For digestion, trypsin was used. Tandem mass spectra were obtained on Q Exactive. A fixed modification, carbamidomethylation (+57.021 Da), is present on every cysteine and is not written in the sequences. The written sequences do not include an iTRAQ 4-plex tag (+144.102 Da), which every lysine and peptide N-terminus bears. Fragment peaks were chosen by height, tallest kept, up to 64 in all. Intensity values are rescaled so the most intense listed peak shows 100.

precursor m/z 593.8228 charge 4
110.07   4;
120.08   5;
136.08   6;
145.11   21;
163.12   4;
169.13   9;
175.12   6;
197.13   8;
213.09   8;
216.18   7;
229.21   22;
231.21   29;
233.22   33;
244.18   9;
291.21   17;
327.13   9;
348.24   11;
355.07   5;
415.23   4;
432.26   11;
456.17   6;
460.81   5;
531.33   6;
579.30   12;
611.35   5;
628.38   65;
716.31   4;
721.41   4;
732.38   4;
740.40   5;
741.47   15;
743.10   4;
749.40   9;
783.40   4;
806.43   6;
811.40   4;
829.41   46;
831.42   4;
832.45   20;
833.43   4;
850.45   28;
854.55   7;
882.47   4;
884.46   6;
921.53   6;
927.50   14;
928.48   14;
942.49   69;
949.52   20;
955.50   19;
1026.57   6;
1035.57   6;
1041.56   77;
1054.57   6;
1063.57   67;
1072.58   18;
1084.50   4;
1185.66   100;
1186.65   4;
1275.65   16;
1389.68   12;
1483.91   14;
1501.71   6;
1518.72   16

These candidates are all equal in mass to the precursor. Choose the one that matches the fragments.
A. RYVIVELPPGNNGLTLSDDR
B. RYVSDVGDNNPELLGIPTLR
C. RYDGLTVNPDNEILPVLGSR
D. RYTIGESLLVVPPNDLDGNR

The peptide is RYDGLTVNPDNEILPVLGSR (C). Matched b and y ions: 1 for A, 1 for B, 14 for C and 1 for D.

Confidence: 0.99
Annotation: 136.08 imm Y | 145.11 tag ion | 175.12 y(1) | 327.13 int(NPD) | 415.23 y(4)-NH3 | 432.26 y(4) | 456.17 int(PDNE) | 531.33 y(5) | 579.30 b(3) | 611.35 y(6)-NH3 | 628.38 y(6) | 721.41 a(5) | 732.38 b(5)-NH3 | 741.47 y(7) | 749.40 b(5) | 832.45 b(6)-H2O | 833.43 b(6)-NH3 | 850.45 b(6) | 854.55 y(8) | 921.53 a(7) | 949.52 b(7) | 1035.57 a(8) | 1063.57 b(8) | 1275.65 b(10) | 1389.68 b(11) | 1501.71 b(12)-NH3 | 1518.72 b(12)